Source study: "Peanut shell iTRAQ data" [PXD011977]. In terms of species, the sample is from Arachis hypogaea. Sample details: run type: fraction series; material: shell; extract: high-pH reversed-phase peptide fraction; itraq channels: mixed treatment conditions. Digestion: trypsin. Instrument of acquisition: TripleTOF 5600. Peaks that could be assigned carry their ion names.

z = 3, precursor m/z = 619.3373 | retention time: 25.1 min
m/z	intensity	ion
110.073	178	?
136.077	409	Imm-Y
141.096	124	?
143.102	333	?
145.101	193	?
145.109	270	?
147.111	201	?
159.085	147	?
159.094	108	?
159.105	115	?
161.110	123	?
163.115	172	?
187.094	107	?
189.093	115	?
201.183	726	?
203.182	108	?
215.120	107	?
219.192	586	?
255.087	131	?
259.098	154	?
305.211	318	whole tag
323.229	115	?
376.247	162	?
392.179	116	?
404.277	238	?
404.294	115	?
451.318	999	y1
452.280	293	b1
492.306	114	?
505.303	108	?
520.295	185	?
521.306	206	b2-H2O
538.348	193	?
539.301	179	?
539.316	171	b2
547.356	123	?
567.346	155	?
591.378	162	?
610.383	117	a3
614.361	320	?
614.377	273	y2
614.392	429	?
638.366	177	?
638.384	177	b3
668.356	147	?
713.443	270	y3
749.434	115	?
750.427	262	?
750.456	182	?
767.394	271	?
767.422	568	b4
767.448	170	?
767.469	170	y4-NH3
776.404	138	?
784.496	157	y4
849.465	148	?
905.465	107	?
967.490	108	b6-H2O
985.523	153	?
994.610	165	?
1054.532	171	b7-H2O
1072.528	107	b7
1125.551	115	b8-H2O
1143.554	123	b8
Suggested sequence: [iTRAQ8plex]-FSVEMSSAVYK[iTRAQ8plex] (0.99)
Molecular formula: C70[13C]14H134N18[15N]2O24S | Calculated monoisotopic mass: 1855.0011 Da | Error: -5.9 ppm | Share of listed intensity explained: 35% | Bonds covered: 8 of 10 | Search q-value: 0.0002 | Measured neutral mass: 1854.990 Da